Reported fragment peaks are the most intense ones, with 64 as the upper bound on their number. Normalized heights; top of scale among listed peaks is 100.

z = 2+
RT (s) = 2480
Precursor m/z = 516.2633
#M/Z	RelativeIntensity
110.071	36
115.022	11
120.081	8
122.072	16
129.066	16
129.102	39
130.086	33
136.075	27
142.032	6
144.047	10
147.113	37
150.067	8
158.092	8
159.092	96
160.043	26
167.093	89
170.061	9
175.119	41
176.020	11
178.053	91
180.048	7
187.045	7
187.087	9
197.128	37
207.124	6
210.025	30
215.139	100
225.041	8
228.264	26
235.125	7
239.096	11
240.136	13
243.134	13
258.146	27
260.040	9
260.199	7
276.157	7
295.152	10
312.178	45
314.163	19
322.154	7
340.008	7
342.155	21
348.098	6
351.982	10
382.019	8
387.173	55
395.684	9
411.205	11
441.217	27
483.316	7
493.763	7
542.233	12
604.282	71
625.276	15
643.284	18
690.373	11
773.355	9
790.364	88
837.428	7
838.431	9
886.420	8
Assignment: H(cam)FAETLEK
Conf.: moderate
Also possible: (cam)-HFAETLEK (very weak)
From protein: Isocitrate dehydrogenase [NADP] (LOC112468056, A0A6J1RJI1)
Location: 420-427
Peak annotations (top candidate): 110.071 = imm H | 120.081 = imm F | 129.102 = y1-H2O | 130.086 = y1-NH3 | 147.113 = y1 | 167.093 = a1 | 258.146 = y2-H2O | 276.157 = y2 | 314.163 = a2 | 342.155 = b2 | 542.233 = b4 | 625.276 = b5-H2O | 643.284 = b5 | 690.373 = y6 | 837.428 = y7

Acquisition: The biological material was derived from Temnothorax nylanderi. Enzyme used for proteolysis: trypsin. Spectra were recorded on Q Exactive HF using HCD fragmentation.